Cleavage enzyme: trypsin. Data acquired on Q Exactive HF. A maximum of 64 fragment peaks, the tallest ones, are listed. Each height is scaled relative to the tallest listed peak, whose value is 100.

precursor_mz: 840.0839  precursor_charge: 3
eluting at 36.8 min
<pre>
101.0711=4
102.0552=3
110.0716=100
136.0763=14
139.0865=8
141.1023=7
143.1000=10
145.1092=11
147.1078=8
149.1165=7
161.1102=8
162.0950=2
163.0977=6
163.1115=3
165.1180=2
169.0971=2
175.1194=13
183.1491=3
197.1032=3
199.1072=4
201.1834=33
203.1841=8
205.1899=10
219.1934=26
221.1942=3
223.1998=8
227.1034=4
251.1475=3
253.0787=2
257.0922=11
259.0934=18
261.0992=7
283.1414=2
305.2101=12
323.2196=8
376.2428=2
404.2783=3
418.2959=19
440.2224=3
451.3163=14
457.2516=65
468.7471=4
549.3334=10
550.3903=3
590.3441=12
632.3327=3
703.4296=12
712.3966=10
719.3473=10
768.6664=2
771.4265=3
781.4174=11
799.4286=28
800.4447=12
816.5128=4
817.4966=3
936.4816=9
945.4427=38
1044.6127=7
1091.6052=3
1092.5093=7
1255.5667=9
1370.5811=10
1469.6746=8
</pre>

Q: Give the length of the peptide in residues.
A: 18 residues long.

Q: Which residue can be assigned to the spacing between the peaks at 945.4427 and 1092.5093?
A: Subtraction gives 147.0666, which matches the residue mass of phenylalanine (F) (147.0684).

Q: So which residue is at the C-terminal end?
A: Arginine, written R.

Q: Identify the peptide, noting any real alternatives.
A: {"(itraq8)-IMYSHLVDYFPEFDGPQR": 0.99}

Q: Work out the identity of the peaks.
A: 110.0716 [Imm-H], 457.2516 [y4], 945.4427 [y8], 799.4286 [b4], 418.2959 [b1], 136.0763 [Imm-Y], 175.1194 [y1], 305.2101 [cleaved tag], 781.4174 [b4-H2O], 712.3966 [b3], 1370.5811 [y11], 549.3334 [b2], 719.3473 [y6], 936.4816 [b5], 1255.5667 [y10], 1469.6746 [y12], 1092.5093 [y9], 468.7471 [b5^2+], 199.1072 [PE-CO internal], 227.1034 [PE internal], 101.0711 [Imm-Q], 440.2224 [y4-NH3], 251.1475 [HL internal], 632.3327 [b8^2+], 102.0552 [Imm-E], 283.1414 [GPQ internal]

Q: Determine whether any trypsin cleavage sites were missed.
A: The peptide contains none.

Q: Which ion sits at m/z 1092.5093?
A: At m/z 1092.5093 the ion is y9, which denotes the last 9 residues (FPEFDGPQR), charge 1+.

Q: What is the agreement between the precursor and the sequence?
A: Theory gives m/z 840.0841; the error is then -0.3 ppm.